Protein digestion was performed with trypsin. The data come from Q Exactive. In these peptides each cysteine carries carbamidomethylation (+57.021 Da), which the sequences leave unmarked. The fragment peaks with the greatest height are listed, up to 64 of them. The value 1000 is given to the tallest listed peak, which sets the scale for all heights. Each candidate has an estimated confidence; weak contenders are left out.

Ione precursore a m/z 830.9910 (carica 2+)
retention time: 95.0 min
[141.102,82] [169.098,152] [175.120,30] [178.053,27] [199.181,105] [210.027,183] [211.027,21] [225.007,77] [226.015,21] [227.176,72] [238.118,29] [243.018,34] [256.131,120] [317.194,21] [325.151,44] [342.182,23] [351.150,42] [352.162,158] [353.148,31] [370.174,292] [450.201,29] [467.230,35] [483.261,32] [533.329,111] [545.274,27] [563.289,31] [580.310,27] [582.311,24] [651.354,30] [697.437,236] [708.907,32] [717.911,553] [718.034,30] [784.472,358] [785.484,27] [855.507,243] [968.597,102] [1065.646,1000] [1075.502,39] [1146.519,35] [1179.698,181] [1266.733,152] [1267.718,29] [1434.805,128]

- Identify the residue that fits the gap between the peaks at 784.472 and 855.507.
  The match is alanine (A): gap 71.035, residue mass 71.037.

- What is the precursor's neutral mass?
  Evaluating 2 × (m/z − 1.00728) gives 1659.967 Da.

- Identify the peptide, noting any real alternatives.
    LLPASNPLASPALVAAR 99%

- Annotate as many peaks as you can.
  175.120 -> y1, 317.194 -> y3, 697.437 -> y7, 784.472 -> y8, 855.507 -> y9, 968.597 -> y10, 1065.646 -> y11, 533.329 -> y11^2, 1179.698 -> y12, 1266.733 -> y13, 1434.805 -> y15, 717.911 -> y15^2, 227.176 -> b2, 708.907 -> y15-H2O^2, 199.181 -> a2, 141.102 -> internal PA-CO, 169.098 -> internal PA, 238.118 -> internal PAS-H2O, 256.131 -> internal PAS, 370.174 -> internal PASN, 467.230 -> internal PASNP, 580.310 -> internal PASNPL

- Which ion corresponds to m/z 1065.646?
  The signal at m/z 1065.646 corresponds to y11, namely the last 11 residues (PLASPALVAAR), charge 1+.